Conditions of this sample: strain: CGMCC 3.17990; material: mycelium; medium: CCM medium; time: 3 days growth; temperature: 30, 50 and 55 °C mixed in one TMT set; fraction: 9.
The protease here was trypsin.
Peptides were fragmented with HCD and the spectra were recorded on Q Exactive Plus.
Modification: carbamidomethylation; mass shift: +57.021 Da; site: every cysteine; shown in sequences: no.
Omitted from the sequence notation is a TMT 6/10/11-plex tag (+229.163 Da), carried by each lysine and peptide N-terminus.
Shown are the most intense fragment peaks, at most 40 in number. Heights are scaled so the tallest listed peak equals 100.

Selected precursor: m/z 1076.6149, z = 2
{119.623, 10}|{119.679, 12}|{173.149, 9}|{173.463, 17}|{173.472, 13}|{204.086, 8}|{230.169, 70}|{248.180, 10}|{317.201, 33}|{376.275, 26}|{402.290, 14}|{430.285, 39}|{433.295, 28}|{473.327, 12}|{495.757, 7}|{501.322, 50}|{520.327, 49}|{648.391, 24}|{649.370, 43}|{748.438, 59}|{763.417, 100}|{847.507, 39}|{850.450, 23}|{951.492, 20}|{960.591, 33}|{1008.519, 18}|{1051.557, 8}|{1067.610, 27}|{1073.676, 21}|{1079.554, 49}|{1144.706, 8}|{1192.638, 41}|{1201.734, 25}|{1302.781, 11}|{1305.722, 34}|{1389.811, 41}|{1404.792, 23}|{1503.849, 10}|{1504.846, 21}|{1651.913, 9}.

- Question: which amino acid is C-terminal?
  It is lysine (K).

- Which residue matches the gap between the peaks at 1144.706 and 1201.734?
  Between the peaks lies a gap of 57.028, matching glycine (G), for which the residue mass is 57.021.

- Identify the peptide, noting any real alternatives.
  #1 SLAFDSTGALLVVESGK (prob. 0.99)

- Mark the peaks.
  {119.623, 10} unknown|{119.679, 12} unknown|{173.149, 9} unknown|{173.463, 17} unknown|{173.472, 13} unknown|{204.086, 8} unknown|{230.169, 70} whole tag|{248.180, 10} unknown|{317.201, 33} b1|{376.275, 26} y1|{402.290, 14} a2|{430.285, 39} b2|{433.295, 28} y2|{473.327, 12} a3|{495.757, 7} unknown|{501.322, 50} b3|{520.327, 49} y3|{648.391, 24} b4|{649.370, 43} y4|{748.438, 59} y5|{763.417, 100} b5|{847.507, 39} y6|{850.450, 23} b6|{951.492, 20} b7|{960.591, 33} y7|{1008.519, 18} b8|{1051.557, 8} a9|{1067.610, 27} precursor-H2O^2+|{1073.676, 21} y8|{1079.554, 49} b9|{1144.706, 8} y9|{1192.638, 41} b10|{1201.734, 25} y10|{1302.781, 11} y11|{1305.722, 34} b11|{1389.811, 41} y12|{1404.792, 23} b12|{1503.849, 10} b13|{1504.846, 21} y13|{1651.913, 9} y14.

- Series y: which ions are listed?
  y1, y2, y3, y4, y5, y6, y7, y8, y9, y10, y11, y12, y13 and y14.

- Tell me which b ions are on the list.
  b1, b2, b3, b4, b5, b6, b7, b8, b9, b10, b11, b12 and b13.